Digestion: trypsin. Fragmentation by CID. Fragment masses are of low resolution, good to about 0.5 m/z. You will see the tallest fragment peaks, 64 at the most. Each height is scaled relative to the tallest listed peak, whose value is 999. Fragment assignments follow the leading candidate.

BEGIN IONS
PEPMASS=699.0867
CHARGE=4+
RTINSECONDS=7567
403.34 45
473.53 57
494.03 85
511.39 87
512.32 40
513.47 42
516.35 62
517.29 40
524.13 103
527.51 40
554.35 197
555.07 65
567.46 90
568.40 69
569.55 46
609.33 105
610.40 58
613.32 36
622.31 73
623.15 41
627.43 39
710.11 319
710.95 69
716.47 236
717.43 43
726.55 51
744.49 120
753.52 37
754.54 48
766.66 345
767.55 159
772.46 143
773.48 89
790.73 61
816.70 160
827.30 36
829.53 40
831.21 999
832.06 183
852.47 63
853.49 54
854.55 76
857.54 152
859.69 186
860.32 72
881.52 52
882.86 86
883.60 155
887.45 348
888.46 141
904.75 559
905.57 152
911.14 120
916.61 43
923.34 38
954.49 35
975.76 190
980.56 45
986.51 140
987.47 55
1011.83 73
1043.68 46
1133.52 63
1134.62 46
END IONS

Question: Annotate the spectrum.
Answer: b15^2 831.21 | b16^2 904.75 | y7 887.45 | b14^2 766.66 | b13^2 710.11 | b15^3 554.35 | b22^3 859.69 | b21^3 816.70 | y6 772.46 | y7 iso1 888.46 | y8 986.51 | y5 609.33 | y9^2 567.46 | y6 iso1 773.48 | b14^3 511.39 | y8^2 or y4 494.03 | y9 1133.52 | y8 iso1 987.47 | y9 iso1 1134.62

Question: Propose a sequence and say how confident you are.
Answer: IGRRPGDTAEM[Oxidation]AFLEFVDYDFEAK
ID confidence: very strong

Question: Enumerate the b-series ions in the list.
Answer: b13, b14, b15, b16, b21 and b22.

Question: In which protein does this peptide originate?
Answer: Large ribosomal subunit protein bL17 (rplQ, Q6MJ37, Bdellovibrio bacteriovorus), residues 101 to 124.

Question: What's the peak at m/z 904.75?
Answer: The ion b16^2 gives the peak at m/z 904.75; it corresponds to the first 16 residues (IGRRPGDTAEMAFLEF), charge 2+.